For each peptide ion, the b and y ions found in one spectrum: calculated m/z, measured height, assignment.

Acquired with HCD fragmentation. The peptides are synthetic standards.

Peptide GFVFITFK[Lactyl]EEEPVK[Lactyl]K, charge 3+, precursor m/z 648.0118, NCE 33
* 147.113, 589 <y1>
* 205.097, 669 <b2>
* 272.179, 128 <y4(2+)>
* 304.166, 617 <b3>
* 347.229, 613 <y2>
* 446.297, 124 <y3>
* 543.350, 999 <y4>
* 639.335, 89 <y9(2+)>
* 672.393, 173 <y5>
* 801.435, 276 <y6>
* 930.478, 534 <y7>
* 1130.594, 259 <y8>
* 1277.662, 127 <y9>
* 1378.710, 142 <y10>

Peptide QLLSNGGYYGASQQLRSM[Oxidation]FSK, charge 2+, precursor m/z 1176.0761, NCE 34
* 147.113, 156 <y1>
* 234.145, 225 <y2>
* 242.150, 88 <b2>
* 355.234, 88 <b3>
* 442.266, 999 <b4>
* 833.415, 108 <b8>
* 1355.674, 114 <y12>

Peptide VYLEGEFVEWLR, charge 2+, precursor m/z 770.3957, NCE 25
* 175.119, 260 <y1>
* 263.139, 999 <b2>
* 288.203, 100 <y2>
* 376.223, 300 <b3>
* 474.282, 180 <y3>
* 505.266, 190 <b4>
* 603.325, 310 <y4>
* 639.330, 140 <y10(2+)>
* 691.330, 100 <b6>
* 702.393, 270 <y5>
* 720.862, 160 <y11(2+)>
* 838.398, 50 <b7>
* 849.462, 390 <y6>
* 937.467, 40 <b8>
* 978.504, 160 <y7>
* 1035.526, 959 <y8>
* 1164.568, 769 <y9>
* 1252.589, 40 <b10>
* 1277.652, 699 <y10>

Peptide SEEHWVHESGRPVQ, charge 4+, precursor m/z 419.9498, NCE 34
* 147.076, 999 <y1>
* 217.082, 673 <b2>
* 242.095, 41 <b4(2+)>
* 246.145, 41 <y2>
* 343.198, 102 <y3>
* 346.124, 41 <b3>
* 444.558, 102 <y11(3+)>
* 445.534, 143 <b11(3+)>
* 453.199, 550 <b7(2+)>
* 455.230, 367 <y8(2+)>
* 477.885, 82 <b12(3+)>
* 483.183, 326 <b4>
* 504.765, 102 <y9(2+)>
* 510.908, 61 <b13(3+)>
* 517.720, 41 <b8(2+)>
* 556.320, 285 <y5>
* 597.804, 102 <y10(2+)>
* 643.352, 754 <y6>
* 666.334, 122 <y11(2+)>
* 669.263, 265 <b5>
* 768.331, 245 <b6>
* 772.395, 489 <y7>
* 909.454, 122 <y8>
* 1008.522, 61 <y9>

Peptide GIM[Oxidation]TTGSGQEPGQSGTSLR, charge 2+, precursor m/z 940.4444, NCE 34
* 171.113, 102 <b2>
* 175.119, 94 <y1>
* 288.203, 18 <y2>
* 318.148, 163 <b3>
* 375.235, 65 <y3>
* 419.196, 29 <b4>
* 533.304, 84 <y5>
* 620.336, 121 <y6>
* 805.416, 49 <y8>
* 902.469, 999 <y9>
* 978.420, 24 <b10>
* 1031.512, 226 <y10>
* 1159.570, 87 <y11>
* 1216.592, 260 <y12>
* 1303.624, 132 <y13>
* 1360.645, 402 <y14>
* 1461.693, 165 <y15>
* 1562.740, 132 <y16>

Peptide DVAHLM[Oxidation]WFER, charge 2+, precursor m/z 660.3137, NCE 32
* 175.119, 330 <y1>
* 215.103, 510 <b2>
* 286.140, 53 <b3>
* 304.162, 74 <y2>
* 423.199, 606 <b4>
* 435.202, 64 <b7(2+)>
* 451.230, 149 <y3>
* 508.737, 64 <b8(2+)>
* 517.747, 999 <y7(2+)>
* 536.283, 287 <b5>
* 553.266, 553 <y8(2+)>
* 602.800, 128 <y9(2+)>
* 637.309, 414 <y4>
* 683.318, 96 <b6>
* 784.345, 457 <y5>
* 869.397, 42 <b7>
* 897.429, 595 <y6>
* 1016.466, 32 <b8>
* 1034.488, 202 <y7>
* 1105.525, 138 <y8>
* 1145.508, 21 <b9>

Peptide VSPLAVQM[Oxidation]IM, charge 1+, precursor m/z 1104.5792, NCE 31
* 263.142, 260 <y2>
* 284.160, 60 <b3>
* 397.245, 170 <b4>
* 410.178, 270 <y3>
* 468.282, 999 <b5>
* 538.236, 300 <y4>
* 567.350, 430 <b6>
* 637.305, 80 <y5>
* 695.409, 230 <b7>
* 708.342, 60 <y6>
* 842.444, 350 <b8>
* 918.479, 410 <y8>
* 955.528, 110 <b9>

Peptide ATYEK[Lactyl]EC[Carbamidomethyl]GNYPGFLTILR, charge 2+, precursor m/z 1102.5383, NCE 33
* 175.119, 430 <y1>
* 288.203, 123 <y2>
* 401.287, 113 <y3>
* 502.335, 189 <y4>
* 916.561, 999 <y8>
* 1079.625, 214 <y9>
* 1193.668, 141 <y10>
* 1250.689, 340 <y11>

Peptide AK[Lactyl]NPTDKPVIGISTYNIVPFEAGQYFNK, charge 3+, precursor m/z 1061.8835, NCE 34
* 147.113, 184 <y1>
* 261.156, 113 <y2>
* 272.160, 400 <b2>
* 386.203, 275 <b3>
* 408.224, 83 <y3>
* 571.287, 135 <y4>
* 597.330, 83 <b11(2+)>
* 600.788, 56 <y10(2+)>
* 653.872, 91 <b12(2+)>
* 699.331, 71 <b6>
* 756.367, 116 <y6>
* 827.405, 138 <y7>
* 1023.547, 68 <b9>
* 1136.631, 82 <b10>
* 1193.652, 129 <b11>
* 1200.568, 999 <y10>
* 1299.637, 235 <y11>
* 1306.737, 69 <b12>
* 1412.721, 81 <y12>
* 1526.764, 111 <y13>

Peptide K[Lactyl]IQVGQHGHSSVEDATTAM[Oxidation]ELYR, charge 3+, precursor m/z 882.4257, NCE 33
* 175.119, 914 <y1>
* 314.207, 999 <b2>
* 338.182, 269 <y2>
* 442.266, 65 <b3>
* 451.266, 34 <y3>
* 580.309, 133 <y4>
* 873.924, 35 <b16(2+)>
* 1024.461, 48 <y18(2+)>
* 1144.586, 35 <b10>
* 1725.775, 299 <y15>

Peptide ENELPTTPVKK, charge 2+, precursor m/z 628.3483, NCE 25
* 147.113, 40 <y1>
* 244.093, 110 <b2>
* 275.208, 30 <y2>
* 373.135, 440 <b3>
* 385.742, 50 <y7(2+)>
* 442.284, 30 <y8(2+)>
* 471.329, 100 <y4>
* 486.219, 130 <b4>
* 506.806, 30 <y9(2+)>
* 563.827, 70 <y10(2+)>
* 572.377, 30 <y5>
* 673.424, 30 <y6>
* 770.477, 999 <y7>
* 785.368, 10 <b7>
* 883.561, 110 <y8>
* 1012.604, 50 <y9>